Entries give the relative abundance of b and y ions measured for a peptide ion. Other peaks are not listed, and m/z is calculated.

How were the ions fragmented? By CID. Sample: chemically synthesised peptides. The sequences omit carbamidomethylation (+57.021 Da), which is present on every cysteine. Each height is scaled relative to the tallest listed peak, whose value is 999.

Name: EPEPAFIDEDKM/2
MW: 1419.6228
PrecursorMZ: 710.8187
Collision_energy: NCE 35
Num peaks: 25
227.103 70 b2
278.153 60 y2
356.145 20 b3
375.671 30 y6^2
393.180 130 y3
449.205 20 y7^2
484.723 10 y8^2
522.223 130 y4
524.235 40 b5
533.250 340 y9^2
597.771 60 y10^2
636.293 70 b11^2
637.250 999 y5
646.297 100 y11^2
671.304 30 b6
750.334 809 y6
784.388 30 b7
897.402 470 y7
899.415 40 b8
968.439 50 y8
1028.457 30 b9
1065.492 350 y9
1143.484 30 b10
1194.535 20 y10
1271.579 10 b11

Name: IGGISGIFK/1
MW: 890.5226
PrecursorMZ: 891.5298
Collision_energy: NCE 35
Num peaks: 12
294.181 200 y2
341.218 110 b4
407.265 170 y3
428.250 170 b5
464.287 519 y4
485.272 869 b6
551.319 999 y5
598.356 649 b7
664.403 170 y6
721.424 619 y7
745.424 410 b8
778.446 370 y8

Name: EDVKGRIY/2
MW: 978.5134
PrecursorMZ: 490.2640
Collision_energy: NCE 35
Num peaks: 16
182.081 50 y1
245.077 60 b2
295.165 10 y2
318.695 100 y5^2
343.185 30 b6^2
344.145 20 b3
368.229 999 y6^2
399.727 100 b7^2
425.743 90 y7^2
451.266 20 y3
472.240 80 b4
508.288 410 y4
636.383 140 y5
685.363 20 b6
735.451 50 y6
798.447 40 b7

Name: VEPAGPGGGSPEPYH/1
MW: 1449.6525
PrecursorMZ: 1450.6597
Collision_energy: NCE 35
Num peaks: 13
416.193 10 y3
642.288 110 y5
729.320 20 y6
786.342 30 y7
809.379 30 b10
843.363 50 y8
900.385 40 y9
997.437 140 y10
1035.474 90 b12
1054.459 210 y11
1125.496 10 y12
1222.549 999 y13
1295.590 120 b14

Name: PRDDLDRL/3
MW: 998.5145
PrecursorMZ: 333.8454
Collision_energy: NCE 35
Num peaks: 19
127.584 10 b2^2
132.102 40 y1
185.098 250 b3^2
202.119 10 y3^2
242.611 999 b4^2
254.161 90 b2
258.661 70 y4^2
288.203 120 y2
299.153 130 b5^2
316.174 30 y5^2
356.667 50 b6^2
369.188 50 b3
403.230 839 y3
434.717 110 b7^2
451.738 180 y7^2
484.215 390 b4
516.314 260 y4
597.299 20 b5
631.341 90 y5

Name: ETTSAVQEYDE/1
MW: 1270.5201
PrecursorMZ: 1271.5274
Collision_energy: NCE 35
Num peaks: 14
426.151 33 y3
490.214 11 b5
555.193 33 y4
589.283 122 b6
683.252 788 y5
717.341 322 b7
782.320 266 y6
846.384 444 b8
853.357 111 y7
940.389 166 y8
1009.447 577 b9
1041.437 300 y9
1124.474 999 b10
1142.485 22 y10

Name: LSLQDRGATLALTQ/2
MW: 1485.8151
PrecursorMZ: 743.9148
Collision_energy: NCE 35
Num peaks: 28
248.124 350 y2
361.208 230 y3
432.245 260 y4
442.266 20 b4
471.754 20 b9^2
528.296 20 b10^2
545.329 120 y5
557.293 50 b5
563.814 320 b11^2
587.315 20 y11^2
620.356 260 b12^2
643.857 70 y12^2
646.377 150 y6
670.880 879 b13^2
687.373 40 y13^2
713.394 90 b6
717.414 120 y7
770.416 40 b7
774.436 40 y8
841.453 290 b8
930.537 60 y9
942.500 260 b9
1045.564 40 y10
1055.584 839 b10
1126.621 789 b11
1173.622 20 y11
1239.706 999 b12
1340.753 330 b13